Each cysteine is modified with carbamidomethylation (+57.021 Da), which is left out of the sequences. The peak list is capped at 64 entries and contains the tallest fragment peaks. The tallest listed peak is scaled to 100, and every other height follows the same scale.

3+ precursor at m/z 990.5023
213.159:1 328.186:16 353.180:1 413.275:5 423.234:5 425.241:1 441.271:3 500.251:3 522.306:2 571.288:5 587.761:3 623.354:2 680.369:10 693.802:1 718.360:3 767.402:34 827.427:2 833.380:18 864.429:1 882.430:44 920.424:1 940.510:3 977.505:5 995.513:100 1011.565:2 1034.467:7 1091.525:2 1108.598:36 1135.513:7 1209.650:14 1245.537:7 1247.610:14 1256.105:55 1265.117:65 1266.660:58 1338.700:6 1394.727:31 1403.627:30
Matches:
- IVDIPPSAFAFDSNTGAGTIIDSGTVFTR (high, 99%)
Mods: none | Formula: C133H205N33O44 | Monoisotopic mass: 2968.4818 Da | Mass error: +1.1 ppm | Order not shown by the fragments: I1-V2, P5-F9, A10-T15, G16-A17, F27-R29
Fragment annotation:
| m/z | ion |
|---|---|
| 213.16 | b2 |
| 328.19 | b3 |
| 353.18 | int. PPSA |
| 413.28 | a4 |
| 423.23 | y3 |
| 425.24 | int. VDIP |
| 441.27 | b4 |
| 500.25 | int. PPSAF |
| 522.31 | y4 |
| 571.29 | int. PPSAFA |
| 623.35 | y5 |
| 680.37 | y6 |
| 767.40 | y7 |
| 864.43 | y8-18 |
| 882.43 | y8 |
| 940.51 | b9 |
| 977.51 | y9-18 |
| 995.51 | y9 |
| 1108.60 | y10 |
| 1209.65 | y11 |
| 1256.11 | y25-18^2 |
| 1265.12 | y25^2 |
| 1266.66 | y12 |
| 1394.73 | y14 |

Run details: enzyme=trypsin. The instrument used was Q Exactive.